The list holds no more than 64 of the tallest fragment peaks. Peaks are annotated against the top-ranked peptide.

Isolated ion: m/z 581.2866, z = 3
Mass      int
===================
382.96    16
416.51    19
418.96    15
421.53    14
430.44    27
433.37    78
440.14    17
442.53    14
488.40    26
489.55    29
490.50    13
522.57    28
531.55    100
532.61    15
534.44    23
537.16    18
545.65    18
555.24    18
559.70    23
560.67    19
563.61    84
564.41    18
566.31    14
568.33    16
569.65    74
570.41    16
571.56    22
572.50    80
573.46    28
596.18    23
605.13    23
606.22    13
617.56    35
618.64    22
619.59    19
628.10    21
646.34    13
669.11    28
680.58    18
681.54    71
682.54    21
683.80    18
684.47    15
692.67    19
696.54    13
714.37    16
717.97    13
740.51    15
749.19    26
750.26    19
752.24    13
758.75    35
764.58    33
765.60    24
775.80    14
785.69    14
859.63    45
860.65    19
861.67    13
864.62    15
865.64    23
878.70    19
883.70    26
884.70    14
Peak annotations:
ion	m/z
y7++	440.14
y4+	488.40
y8++	489.55
b10++ or b5+	563.61
y5+	617.56
b11++	628.10
b12++	692.67
b13++	749.19
y6+	764.58
b8+	864.62
y7+	878.70
Best hit: KM[Oxidation]TVSSDVNFEELAR
Confidence: 95%
Modifications: oxidation on M2
Calculated mass: 1740.8353 Da
Precursor error: +1.6 ppm
Matched intensity: 20%
Cleavages seen: 7 of 14
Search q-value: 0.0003
Protein: AAA+ ATPase domain-containing protein (SELMODRAFT_180681, D8QPI5)
Position in protein: 353-367
Protein's organism: Selaginella moellendorffii
Neutral mass: 1740.838 Da
Order not fixed by the main ion series: K1-D7, A14-R15

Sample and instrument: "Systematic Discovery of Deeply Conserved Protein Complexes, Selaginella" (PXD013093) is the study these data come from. Taxon: Selaginella moellendorffii. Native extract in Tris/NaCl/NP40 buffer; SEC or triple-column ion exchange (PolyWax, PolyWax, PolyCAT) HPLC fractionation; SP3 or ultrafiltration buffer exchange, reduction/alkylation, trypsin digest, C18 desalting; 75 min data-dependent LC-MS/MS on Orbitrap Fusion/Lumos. Sample conditions: run type: fraction series; material: green tissue; extract: native protein extract, size exclusion chromatography; fraction: SEC fraction 06. Proteolysis: trypsin. The data come from Orbitrap Fusion Lumos. Fragment masses are of low resolution, good to about 0.5 m/z.